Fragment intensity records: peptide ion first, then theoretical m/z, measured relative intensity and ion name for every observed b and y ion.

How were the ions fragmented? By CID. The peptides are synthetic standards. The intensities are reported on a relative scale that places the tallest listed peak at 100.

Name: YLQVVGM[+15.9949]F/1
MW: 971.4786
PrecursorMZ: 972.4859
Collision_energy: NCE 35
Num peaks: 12
277.1547 2 b2
313.1216 1 y2
370.1431 4 y3
405.2133 26 b3
469.2115 28 y4
504.2816 42 b4
568.2800 20 y5
603.3501 70 b5
660.3715 26 b6
696.3385 23 y6
807.4069 100 b7
809.4226 1 y7

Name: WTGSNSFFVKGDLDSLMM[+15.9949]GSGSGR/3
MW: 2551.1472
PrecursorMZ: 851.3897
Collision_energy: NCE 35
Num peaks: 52
260.6273 2 y6++
288.1343 5 b2
319.1725 2 y3
376.1939 5 y4
399.6653 4 y8++
432.1878 2 b4
456.2073 3 y9++
463.2259 6 y5
499.7233 3 y10++
520.2474 22 y6
546.2307 4 b5
557.2368 2 y11++
606.2958 2 b11++
613.7788 4 y12++
633.2627 3 b6
663.8093 6 b12++
667.2828 26 y7
671.2923 3 y13++
699.8030 4 y14++
720.3513 11 b13++
763.8505 14 y15++
777.8648 11 b14++
780.3311 7 b7
798.3233 39 y8
813.3847 17 y16++
821.3808 11 b15++
877.9229 8 b16++
886.9189 13 y17++
911.4073 11 y9
927.3995 3 b8
943.4431 6 b17++
960.4531 14 y18++
998.4394 18 y10
1003.9692 11 y19++
1016.9608 11 b18++
1026.4680 5 b9
1045.4716 5 b19++
1060.9906 7 y20++
1088.9875 7 b20++
1104.5066 10 y21++
1113.4663 11 y11
1117.4983 1 b21++
1133.0173 100 y22++
1154.5629 4 b10
1161.0143 3 b22++
1183.5413 21 y23++
1189.5250 3 b23++
1211.5844 3 b11
1226.5504 4 y12
1326.6113 2 b12
1398.5988 4 y14
1554.7223 1 b14

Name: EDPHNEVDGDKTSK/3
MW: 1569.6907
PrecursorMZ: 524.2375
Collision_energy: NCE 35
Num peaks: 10
245.0768 13 b2
318.1716 27 y6++
375.6851 7 y7++
425.2193 13 y8++
463.2875 7 y4
489.7405 7 y9++
546.7620 20 y10++
635.3359 13 y6
663.8179 100 y12++
750.3629 13 y7

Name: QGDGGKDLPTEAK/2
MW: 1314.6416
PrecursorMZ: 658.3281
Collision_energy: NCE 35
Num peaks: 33
218.1499 47 y2
272.1297 2 b6++
301.1143 10 b3
329.6921 13 y6++
347.1925 11 y3
358.1357 6 b4
386.1852 2 b8++
387.2056 1 y7++
415.1572 9 b5
434.7116 1 b9++
448.2402 10 y4
451.2531 10 y8++
479.7638 7 y9++
485.2354 5 b10++
508.2746 90 y10++
543.2521 19 b6
545.2930 100 y5
549.7567 29 b11++
565.7880 51 y11++
585.2753 30 b12++
594.2988 33 y12++
658.2791 1 b7
771.3632 21 b8
773.4039 55 y7
868.4159 2 b9
901.4989 12 y8
958.5204 6 y9
969.4636 3 b10
1015.5419 31 y10
1098.5062 39 b11
1130.5688 3 y11
1169.5433 14 b12
1187.5902 5 y12

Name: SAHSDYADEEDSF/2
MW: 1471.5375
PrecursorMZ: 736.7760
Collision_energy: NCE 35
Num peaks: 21
253.1183 5 y2
296.1353 1 b3
368.1452 2 y3
383.1674 3 b4
488.6858 2 b9++
497.1878 5 y4
498.1943 4 b5
553.2071 9 b10++
610.7205 17 b11++
626.2304 8 y5
654.2366 100 b12++
657.7415 3 y11++
661.2576 10 b6
693.2600 4 y12++
812.2945 6 y7
847.3217 16 b8
975.3578 5 y8
976.3643 15 b9
1105.4069 17 b10
1220.4338 18 b11
1307.4658 5 b12

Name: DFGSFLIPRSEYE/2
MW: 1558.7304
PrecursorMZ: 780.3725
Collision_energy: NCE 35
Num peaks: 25
263.1026 1 b2
311.1237 10 y2
320.1241 3 b3
407.1561 7 b4
527.1984 4 y4
554.2245 10 b5
560.7929 3 b10++
577.2980 3 y9++
620.8140 7 y10++
625.3142 4 b11++
649.3248 63 y11++
667.3086 100 b6
683.2995 11 y5
706.8459 32 b12++
722.8590 18 y12++
877.4454 3 b8
893.4363 75 y7
1006.5204 38 y8
1033.5465 7 b9
1120.5786 1 b10
1153.5887 19 y9
1240.6208 3 y10
1249.6212 18 b11
1297.6423 7 y11
1412.6844 3 b12

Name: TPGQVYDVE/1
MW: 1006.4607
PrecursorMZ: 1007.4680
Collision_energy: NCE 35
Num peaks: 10
384.1878 5 b4
483.2562 19 b5
525.2191 3 y4
624.2875 3 y5
646.3195 12 b6
752.3461 2 y6
761.3464 65 b7
809.3676 5 y7
860.4149 100 b8
906.4203 9 y8

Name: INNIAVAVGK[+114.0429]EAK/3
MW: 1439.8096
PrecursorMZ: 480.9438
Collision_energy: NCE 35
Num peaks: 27
147.1128 3 y1
218.1499 11 y2
228.1343 15 b2
295.1689 3 y4++
323.6796 13 y5++
342.1772 9 b3
347.1925 5 y3
373.2138 35 y6++
408.7323 23 y7++
455.2613 9 b4
458.2665 12 y8++
493.7851 24 y9++
526.2984 10 b5
550.3271 15 y10++
589.3304 15 y4
607.3486 52 y11++
612.3408 6 b11++
625.3668 19 b6
646.3519 82 y5
647.8593 30 b12++
664.3701 100 y12++
696.4039 34 b7
745.4203 21 y6
795.4723 3 b8
816.4574 16 y7
915.5258 4 y8
986.5629 4 y9

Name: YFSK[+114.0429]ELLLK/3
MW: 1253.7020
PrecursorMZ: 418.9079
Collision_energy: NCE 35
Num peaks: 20
147.1128 7 y1
187.1441 1 y3++
243.6861 7 y4++
260.1969 13 y2
311.1390 32 b2
320.6581 7 b4++
373.2809 41 y3
385.1794 14 b5++
398.1711 6 b3
429.2764 3 y6++
441.7214 15 b6++
472.7924 100 y7++
486.3650 23 y4
498.2635 5 b7++
546.3266 24 y8++
554.8055 4 b8++
615.4076 15 y5
640.3090 1 b4
769.3515 5 b5
882.4356 1 b6